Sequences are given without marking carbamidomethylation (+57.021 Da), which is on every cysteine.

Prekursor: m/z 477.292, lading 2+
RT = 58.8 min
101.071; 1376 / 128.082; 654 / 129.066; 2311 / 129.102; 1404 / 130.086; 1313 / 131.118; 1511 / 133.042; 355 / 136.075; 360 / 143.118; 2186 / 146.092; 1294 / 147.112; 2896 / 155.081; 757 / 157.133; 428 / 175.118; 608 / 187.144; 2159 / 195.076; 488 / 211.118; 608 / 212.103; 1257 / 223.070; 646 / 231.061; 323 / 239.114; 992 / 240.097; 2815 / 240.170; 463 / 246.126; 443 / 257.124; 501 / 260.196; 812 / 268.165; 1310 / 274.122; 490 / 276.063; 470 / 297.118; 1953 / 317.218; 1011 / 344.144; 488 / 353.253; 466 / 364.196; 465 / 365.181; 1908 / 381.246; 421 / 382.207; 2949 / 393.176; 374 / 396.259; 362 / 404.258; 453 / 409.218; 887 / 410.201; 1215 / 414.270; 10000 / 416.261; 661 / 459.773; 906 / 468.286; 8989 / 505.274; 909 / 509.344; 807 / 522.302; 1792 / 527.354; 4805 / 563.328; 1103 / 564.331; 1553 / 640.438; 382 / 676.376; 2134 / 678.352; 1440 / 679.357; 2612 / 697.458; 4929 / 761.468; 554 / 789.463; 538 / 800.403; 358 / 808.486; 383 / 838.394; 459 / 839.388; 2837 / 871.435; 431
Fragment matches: 147.112 y1 +K; 260.196 y2 +I; 317.218 y3 +G; 414.270 y4 +P; 527.354 y5 +L; 640.438 y6 +I; 697.458 y7 +G; 257.124 b2 +QQ; 129.102 y1-H2O; 130.086 y1-NH3; 396.259 y4-H2O; 808.486 y8-NH3; 239.114 b2-H2O; 240.097 b2-NH3; 297.118 b3-NH3; 409.218 b4-H2O; 410.201 b4-NH3; 522.302 b5-H2O; 676.376 b7-H2O; 789.463 b8-H2O; 101.071 a1; 468.286 prec-H2O(2+); 155.081 int PG; 268.165 int LPG; 381.246 int GILP
Sequence: QQGILPGIK 99%
Modified residues: none
Molecular formula: C43H76N12O12
Theoretical neutral mass: 952.5706 Da
Share of listed intensity explained: 58%
Backbone bonds with an ion: 7 of 8
Precursor neutral mass: 952.569 Da

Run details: The sample was prepared from Marchantia polymorpha. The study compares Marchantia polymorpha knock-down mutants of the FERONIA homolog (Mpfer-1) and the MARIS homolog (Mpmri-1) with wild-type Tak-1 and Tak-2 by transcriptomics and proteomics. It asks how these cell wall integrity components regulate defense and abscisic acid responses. Experimental condition: run type: fraction series; material: thallus with rhizoids; pooled conditions: Tak-1, Tak-2, Mpfer-1, Mpmri-1; extract: strong cation exchange fractionation; fraction: SCX fraction 6. Peptides were produced with trypsin as the protease. MS2 spectra: HCD, acquired on Q Exactive Plus.